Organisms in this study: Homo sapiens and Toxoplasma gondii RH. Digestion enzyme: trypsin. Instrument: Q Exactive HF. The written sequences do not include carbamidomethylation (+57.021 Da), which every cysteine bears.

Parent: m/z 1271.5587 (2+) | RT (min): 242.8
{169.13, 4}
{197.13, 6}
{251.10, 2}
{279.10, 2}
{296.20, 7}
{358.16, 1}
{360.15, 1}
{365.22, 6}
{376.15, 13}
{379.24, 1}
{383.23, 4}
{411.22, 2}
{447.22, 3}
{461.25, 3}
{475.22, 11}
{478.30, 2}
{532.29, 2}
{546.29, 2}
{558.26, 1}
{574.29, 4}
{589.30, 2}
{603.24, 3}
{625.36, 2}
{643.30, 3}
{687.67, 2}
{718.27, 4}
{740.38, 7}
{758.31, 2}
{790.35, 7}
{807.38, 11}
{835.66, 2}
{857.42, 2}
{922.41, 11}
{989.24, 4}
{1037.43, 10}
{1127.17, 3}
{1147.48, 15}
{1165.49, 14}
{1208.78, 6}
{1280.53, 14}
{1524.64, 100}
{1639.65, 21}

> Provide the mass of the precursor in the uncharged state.
Using (m/z − 1.00728) × 2, the mass is 2541.103 Da.

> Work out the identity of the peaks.
y3 +WQK 461.25
y4 +A 532.29
y5 +G 589.30
y6 +W(+31.99) 807.38
y7 +D 922.41
y8 +D 1037.43
y9 +Q 1165.49
y10 +D 1280.53
y12 +PF 1524.64
y13 +D 1639.65
b2 +DY 279.10
b3 +P 376.15
b4 +V 475.22
b5 +V 574.29
y6-NH3 790.35
y9-H2O 1147.48
b6-H2O 643.30
a2 251.10
a4 447.22
a5 546.29
internal-PV-CO 169.13
internal-PV 197.13
internal-PVV 296.20
internal-DPF 360.15
internal-PVVS 383.23
internal-PFDQD 603.24
internal-PVVSIE 625.36
internal-PFDQDD 718.27

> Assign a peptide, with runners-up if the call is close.
DYPVVSIEDPFDQDDW(+31.99)GAWQK
Certainty: 90%

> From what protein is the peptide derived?
Alpha-enolase (ENO1, P06733, Homo sapiens), residues 286 to 306.

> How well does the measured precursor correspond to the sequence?
From the calculated m/z, 1271.5559, an error of +2.2 ppm follows.